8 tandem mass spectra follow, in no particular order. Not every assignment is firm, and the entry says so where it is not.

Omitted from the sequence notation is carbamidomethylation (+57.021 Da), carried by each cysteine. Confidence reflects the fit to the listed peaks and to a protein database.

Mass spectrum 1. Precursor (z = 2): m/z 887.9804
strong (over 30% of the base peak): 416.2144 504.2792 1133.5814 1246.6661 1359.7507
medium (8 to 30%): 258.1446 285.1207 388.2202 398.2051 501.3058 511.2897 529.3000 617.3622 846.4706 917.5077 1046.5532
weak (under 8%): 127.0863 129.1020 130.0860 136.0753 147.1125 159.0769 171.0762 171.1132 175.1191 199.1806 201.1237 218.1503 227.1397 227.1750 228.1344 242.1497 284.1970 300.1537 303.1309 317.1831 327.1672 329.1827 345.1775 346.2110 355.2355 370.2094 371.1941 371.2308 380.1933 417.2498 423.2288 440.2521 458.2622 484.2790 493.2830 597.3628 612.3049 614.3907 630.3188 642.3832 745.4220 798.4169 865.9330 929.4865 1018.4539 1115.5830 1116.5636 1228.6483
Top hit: ASSGLIISEATQISAQAK
Probability: 0.99
Close rivals: nothing close
Mods: none | Measured neutral mass: 1773.946 Da
Peaks accounted for: 1133.58 = y11, 1246.67 = y12, 1359.75 = y13, 416.21 = b5, 504.28 = y5, 917.51 = y9, 1046.55 = y10, 529.30 = b6, 388.22 = a5, 846.47 = y8, 398.21 = b5-H2O, 501.31 = a6, 511.29 = b6-H2O, 617.36 = y6, 258.14 = int. SGL, 285.12 = b4-H2O, 1228.65 = y12-H2O, 129.10 = y1-H2O, 303.13 = b4, 199.18 = int. LI-CO, 346.21 = y3, 345.18 = int. SSGL, 218.15 = y2, 201.12 = y2-NH3, 417.25 = y4, 147.11 = y1, 745.42 = y7, 130.09 = y1-NH3, 1116.56 = y11-NH3, 284.20 = int. GLI, 227.18 = int. LI, 371.23 = int. SGLI, 329.18 = y3-NH3, 242.15 = int. QI, 642.38 = b7, 171.11 = int. GL, 159.08 = b2, 614.39 = a7

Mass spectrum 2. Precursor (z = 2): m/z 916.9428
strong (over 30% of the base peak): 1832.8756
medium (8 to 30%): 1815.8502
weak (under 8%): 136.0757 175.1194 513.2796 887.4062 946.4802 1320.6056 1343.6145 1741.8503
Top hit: RQLDVCDEICQQIR
Probability: 0.60
Close rivals: nothing close
Measured neutral mass: 1831.871 Da
Peaks accounted for: 1832.88 = prec, 887.41 = b7, 513.28 = b4, 1320.61 = y10, 946.48 = y7, 175.12 = y1

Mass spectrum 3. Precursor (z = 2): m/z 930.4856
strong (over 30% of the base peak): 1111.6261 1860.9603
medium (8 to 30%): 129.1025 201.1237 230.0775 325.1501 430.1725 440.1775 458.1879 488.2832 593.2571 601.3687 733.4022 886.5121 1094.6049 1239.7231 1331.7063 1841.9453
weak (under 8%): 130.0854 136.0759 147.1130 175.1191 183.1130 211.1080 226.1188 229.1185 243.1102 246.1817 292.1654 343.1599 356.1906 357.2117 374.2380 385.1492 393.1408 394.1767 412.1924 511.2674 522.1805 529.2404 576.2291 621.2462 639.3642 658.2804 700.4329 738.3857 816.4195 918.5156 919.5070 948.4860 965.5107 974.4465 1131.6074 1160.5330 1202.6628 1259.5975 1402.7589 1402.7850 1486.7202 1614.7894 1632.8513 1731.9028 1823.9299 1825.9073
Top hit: EVNDYKPQWVLNQVK
Probability: 0.99
Close rivals: nothing close
Mods: none | Measured neutral mass: 1858.957 Da
Peaks accounted for: 1111.63 = y9, 440.18 = b4-H2O, 1239.72 = y10, 129.10 = y1-H2O, 458.19 = b4, 601.37 = y5, 488.28 = y4, 201.12 = a2, 1094.60 = y9-NH3, 886.51 = y7, 230.08 = int. ND, 593.26 = a5, 325.15 = b3-H2O, 393.14 = int. NDY, 621.25 = b5, 700.43 = y6, 229.12 = b2, 1402.79 = y11, 246.18 = y2, 136.08 = imm(Y), 412.19 = int. PQW, 511.27 = int. PQWV, 292.17 = int. YK, 1259.60 = b10, 147.11 = y1, 226.12 = int. PQ, 1614.79 = b13, 738.39 = int. PQWVLN, 243.11 = int. NQ, 211.11 = b2-H2O, 357.21 = y3-NH3, 1160.53 = b9, 343.16 = b3, 974.45 = b8, 816.42 = y13^2, 1486.72 = b12, 130.09 = y1-NH3, 356.19 = int. LNQ, 374.24 = y3

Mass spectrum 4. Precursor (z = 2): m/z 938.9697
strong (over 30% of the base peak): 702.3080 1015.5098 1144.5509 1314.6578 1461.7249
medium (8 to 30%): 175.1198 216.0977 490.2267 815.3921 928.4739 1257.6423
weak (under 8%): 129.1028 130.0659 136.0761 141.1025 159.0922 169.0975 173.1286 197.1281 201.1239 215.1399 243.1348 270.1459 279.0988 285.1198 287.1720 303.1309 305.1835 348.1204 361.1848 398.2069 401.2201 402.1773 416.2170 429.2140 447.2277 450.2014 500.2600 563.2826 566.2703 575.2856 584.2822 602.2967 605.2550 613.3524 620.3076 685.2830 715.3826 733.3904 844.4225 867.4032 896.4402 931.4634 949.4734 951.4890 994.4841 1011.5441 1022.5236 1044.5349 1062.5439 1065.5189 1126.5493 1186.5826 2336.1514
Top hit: LSSQFGIESLIPDEADR
Probability: 0.99
Close rivals: nothing close
Mods: none | Measured neutral mass: 1875.925 Da
Peaks accounted for: 702.31 = y6, 1314.66 = y12, 1144.55 = y10, 1015.51 = y9, 1461.72 = y13, 815.39 = y7, 490.23 = y4, 175.12 = y1, 928.47 = y8, 1257.64 = y11, 216.10 = int. SQ, 201.12 = b2, 1126.55 = y10-H2O, 620.31 = b6, 563.28 = b5, 416.22 = b4, 602.30 = b6-H2O, 361.18 = y3, 303.13 = int. SSQ, 398.21 = b4-H2O, 1044.53 = b10-H2O, 270.15 = b3-H2O, 844.42 = b8-H2O, 1062.54 = b10, 173.13 = a2, 931.46 = b9-H2O, 733.39 = b7, 285.12 = int. SSQ-H2O, 605.26 = y5, 715.38 = b7-H2O, 450.20 = int. SSQF, 215.14 = int. IE-CO, 447.23 = int. FGIE, 949.47 = b9, 243.13 = int. IE, 685.28 = y6-NH3

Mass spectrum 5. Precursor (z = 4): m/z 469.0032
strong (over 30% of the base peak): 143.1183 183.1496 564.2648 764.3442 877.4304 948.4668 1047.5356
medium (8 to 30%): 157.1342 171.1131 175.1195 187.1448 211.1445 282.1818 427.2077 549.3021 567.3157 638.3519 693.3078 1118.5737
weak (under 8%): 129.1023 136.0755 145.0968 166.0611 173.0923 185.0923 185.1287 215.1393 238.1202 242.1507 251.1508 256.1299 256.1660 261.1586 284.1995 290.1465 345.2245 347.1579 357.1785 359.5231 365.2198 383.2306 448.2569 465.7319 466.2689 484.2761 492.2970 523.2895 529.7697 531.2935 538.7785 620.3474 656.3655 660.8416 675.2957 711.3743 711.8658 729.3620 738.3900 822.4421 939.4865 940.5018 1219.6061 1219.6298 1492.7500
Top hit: GIPIATTTAVALAEHHDR
Probability: 0.99
Close rivals: nothing close
Mods: none | Measured neutral mass: 1871.984 Da
Peaks accounted for: 948.47 = y8, 764.34 = y6, 143.12 = a2, 877.43 = y7, 1047.54 = y9, 183.15 = int. IP-CO, 564.26 = y4, 1118.57 = y10, 427.21 = y3, 693.31 = y5, 171.11 = b2, 175.12 = y1, 211.14 = int. IP, 282.18 = int. PIA, 157.13 = int. IA-CO, 1492.75 = y14, 185.13 = int. IA, 290.15 = y2, 173.09 = int. AT, 675.30 = y5-H2O, 347.16 = y5^2, 383.23 = int. PIAT, 242.15 = int. AVA, 256.17 = int. ALA, 660.84 = y12^2, 465.73 = y8-H2O^2, 145.10 = int. AT-CO, 484.28 = int. PIATT, 284.20 = int. VAL

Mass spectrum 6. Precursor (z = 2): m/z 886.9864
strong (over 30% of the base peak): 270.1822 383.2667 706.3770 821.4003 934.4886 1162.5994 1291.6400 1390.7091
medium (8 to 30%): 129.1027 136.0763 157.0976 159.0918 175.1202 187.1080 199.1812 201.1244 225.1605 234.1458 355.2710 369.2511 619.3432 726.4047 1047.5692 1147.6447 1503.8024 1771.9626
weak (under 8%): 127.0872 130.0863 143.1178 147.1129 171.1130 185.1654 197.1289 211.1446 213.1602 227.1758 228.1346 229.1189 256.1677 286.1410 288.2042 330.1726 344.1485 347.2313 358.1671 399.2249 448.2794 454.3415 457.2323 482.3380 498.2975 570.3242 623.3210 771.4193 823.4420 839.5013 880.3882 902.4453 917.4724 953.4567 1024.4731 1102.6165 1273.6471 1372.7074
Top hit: GVLIVEDIIDSGNTLSK
Probability: 0.99
Close rivals: nothing close
Mods: none | Measured neutral mass: 1771.958 Da
Peaks accounted for: 270.18 = b3, 1390.71 = y13, 1291.64 = y12, 934.49 = y9, 821.40 = y8, 1162.60 = y11, 706.38 = y7, 383.27 = b4, 1047.57 = y10, 355.27 = a4, 129.10 = a2, 157.10 = b2, 1503.80 = y14, 199.18 = int. LI-CO, 619.34 = y6, 234.15 = y2, 726.40 = b7, 201.12 = int. LS, 1273.65 = y12-H2O, 185.17 = int. VL-CO, 457.23 = int. IVED, 213.16 = int. VL, 227.18 = int. LI, 482.34 = b5, 448.28 = y4, 147.11 = y1, 344.15 = int. VED, 1372.71 = y13-H2O, 229.12 = int. VE, 454.34 = a5, 347.23 = y3, 358.17 = int. EDI, 130.09 = y1-NH3, 839.50 = b8, 917.47 = y9-NH3

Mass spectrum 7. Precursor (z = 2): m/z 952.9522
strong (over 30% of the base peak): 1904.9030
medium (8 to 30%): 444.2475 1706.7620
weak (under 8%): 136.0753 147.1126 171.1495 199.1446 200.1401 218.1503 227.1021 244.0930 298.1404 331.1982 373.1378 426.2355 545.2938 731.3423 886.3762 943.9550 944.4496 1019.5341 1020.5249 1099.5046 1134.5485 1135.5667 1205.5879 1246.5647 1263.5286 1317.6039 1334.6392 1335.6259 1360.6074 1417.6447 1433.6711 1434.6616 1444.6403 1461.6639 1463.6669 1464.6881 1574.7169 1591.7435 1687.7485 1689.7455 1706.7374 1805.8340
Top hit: VVDQEEADGRFNTPEAK
Probability: 0.99
Close rivals: nothing close
Mods: none | Measured neutral mass: 1903.890 Da
Peaks accounted for: 1904.90 = prec, 444.25 = y4, 1706.76 = y15, 1591.74 = y14, 218.15 = y2, 1461.66 = b13, 944.45 = prec-NH3^2, 1019.53 = y9, 1574.72 = y14-NH3, 171.15 = a2, 1205.59 = y11, 1805.83 = y16, 1687.75 = b15, 1360.61 = b12, 943.96 = prec-H2O^2, 199.14 = b2, 1334.64 = y12, 298.14 = int. PEA, 1020.52 = y9 13C, 1444.64 = b13-NH3, 1463.67 = y13, 244.09 = int. DQ, 1434.66 = a13 13C, 1099.50 = b10, 1335.63 = y12 13C, 227.10 = int. PE, 147.11 = y1, 1433.67 = a13, 545.29 = y5, 886.38 = b8, 373.14 = int. DQE, 1134.55 = y10, 731.34 = b13^2, 1689.75 = y15-NH3, 1135.57 = y10 13C, 1317.60 = y12-NH3, 200.14 = y2-H2O, 1464.69 = y13 13C, 426.24 = y4-H2O, 1246.56 = b11

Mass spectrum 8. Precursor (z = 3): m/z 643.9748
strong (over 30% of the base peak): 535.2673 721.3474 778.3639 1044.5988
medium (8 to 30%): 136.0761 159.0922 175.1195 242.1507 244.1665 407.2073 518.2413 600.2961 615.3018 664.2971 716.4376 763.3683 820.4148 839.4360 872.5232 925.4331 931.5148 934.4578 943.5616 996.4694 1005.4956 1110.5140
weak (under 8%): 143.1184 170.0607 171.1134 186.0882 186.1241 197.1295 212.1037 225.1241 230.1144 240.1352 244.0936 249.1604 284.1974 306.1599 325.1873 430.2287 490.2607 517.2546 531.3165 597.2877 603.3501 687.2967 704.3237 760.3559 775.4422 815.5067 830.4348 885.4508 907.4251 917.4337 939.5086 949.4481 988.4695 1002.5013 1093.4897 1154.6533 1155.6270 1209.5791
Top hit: KEIEDYFANVWQTMR
Probability: 0.99
Close rivals: nothing close
Mods: none | Measured neutral mass: 1928.903 Da
Peaks accounted for: 721.35 = y5, 535.27 = y4, 778.36 = b6, 159.09 = imm(W), 925.43 = b7, 934.46 = y7, 1110.51 = b9, 820.41 = y6, 407.21 = y3, 996.47 = b8, 136.08 = imm(Y), 1005.50 = y8, 175.12 = y1, 615.30 = b5, 518.24 = y4-NH3, 1209.58 = b10, 186.09 = int. AN, 988.47 = y8-NH3, 917.43 = y7-NH3, 230.11 = int. QT, 517.25 = y4-H2O, 704.32 = y5-NH3, 760.36 = b6-H2O, 212.10 = int. QT-H2O, 1093.49 = b9-NH3, 907.43 = b7-H2O, 597.29 = b5-H2O, 240.14 = b2-H2O, 306.16 = y2

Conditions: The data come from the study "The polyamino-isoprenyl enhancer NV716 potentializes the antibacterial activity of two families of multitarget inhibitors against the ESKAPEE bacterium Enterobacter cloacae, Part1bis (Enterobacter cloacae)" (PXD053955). The sample analysed here came from Enterobacter cloacae. The sample was digested using trypsin. The mass spectrometer was Q Exactive Plus. Fragment peaks have been charge-reduced to 1+ wherever their charge could be determined.